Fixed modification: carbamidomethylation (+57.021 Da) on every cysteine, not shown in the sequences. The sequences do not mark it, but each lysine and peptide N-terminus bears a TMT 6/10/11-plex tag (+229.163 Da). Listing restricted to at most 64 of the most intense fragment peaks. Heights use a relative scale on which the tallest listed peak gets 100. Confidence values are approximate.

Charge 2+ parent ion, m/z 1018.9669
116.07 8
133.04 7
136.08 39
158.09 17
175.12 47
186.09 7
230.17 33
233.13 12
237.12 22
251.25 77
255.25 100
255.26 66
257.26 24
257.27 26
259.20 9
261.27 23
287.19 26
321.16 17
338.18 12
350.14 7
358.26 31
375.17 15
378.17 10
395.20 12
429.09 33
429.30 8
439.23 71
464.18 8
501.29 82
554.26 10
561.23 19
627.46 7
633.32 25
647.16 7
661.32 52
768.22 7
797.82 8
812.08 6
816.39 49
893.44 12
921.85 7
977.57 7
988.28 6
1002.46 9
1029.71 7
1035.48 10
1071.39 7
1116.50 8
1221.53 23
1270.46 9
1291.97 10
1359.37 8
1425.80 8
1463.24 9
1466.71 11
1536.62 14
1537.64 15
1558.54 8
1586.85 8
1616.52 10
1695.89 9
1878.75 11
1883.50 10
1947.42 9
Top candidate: GVDCPYNADYVDTYR
Assignment confidence: confident
Precursor error: +2.2 ppm; Share of listed intensity explained: 50%; Backbone bonds with an ion: 10 of 14; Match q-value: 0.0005; Protein match: Amine oxidase (A0A3Q2ECD6); Position in protein: 392-406; Protein's organism: Cyprinodon variegatus; Measured neutral mass: 2035.919 Da; Order not fixed by the main ion series: V2-D3, P5-Y6, A8-D9, Y10-V11
Annotation:
| m/z | ion |
|---|---|
| 175.12 | y1 |
| 338.18 | y2 |
| 439.23 | y3 |
| 554.26 | y4 |
| 816.39 | y6 |
| 1002.46 | y8 |
| 1116.50 | y9 |
| 287.19 | b1 |
| 501.29 | b3 |
| 661.32 | b4 |
| 1035.48 | b7 |
| 1221.53 | b9 |
| 158.09 | y1-NH3 |
| 321.16 | y2-NH3 |
| 259.20 | a1 |
| 358.26 | a2 |
| 633.32 | a4 |
| 186.09 | internal NA |
| 350.14 | internal ADY |
| 375.17 | internal PYN |
| 378.17 | internal DYV |
| 464.18 | internal YNAD |
| 561.23 | internal PYNAD |
| 133.04 | imm C(cam) |
| 136.08 | imm Y |
| 230.17 | cleaved tag |

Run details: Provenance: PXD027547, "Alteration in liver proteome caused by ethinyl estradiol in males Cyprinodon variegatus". The biological source of the sample is Cyprinodon variegatus. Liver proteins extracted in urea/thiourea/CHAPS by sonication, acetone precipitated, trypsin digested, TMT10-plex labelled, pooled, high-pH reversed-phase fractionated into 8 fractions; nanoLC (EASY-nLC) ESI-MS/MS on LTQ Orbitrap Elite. Sample details: run type: fraction series; material: liver; sex: male; TMT mix: 5 ethinyl estradiol 100 ng/L pools and 5 solvent control (DMSO) pools; time: 7 days exposure. Digestion: trypsin. Mass spectrometer: LTQ Orbitrap Elite.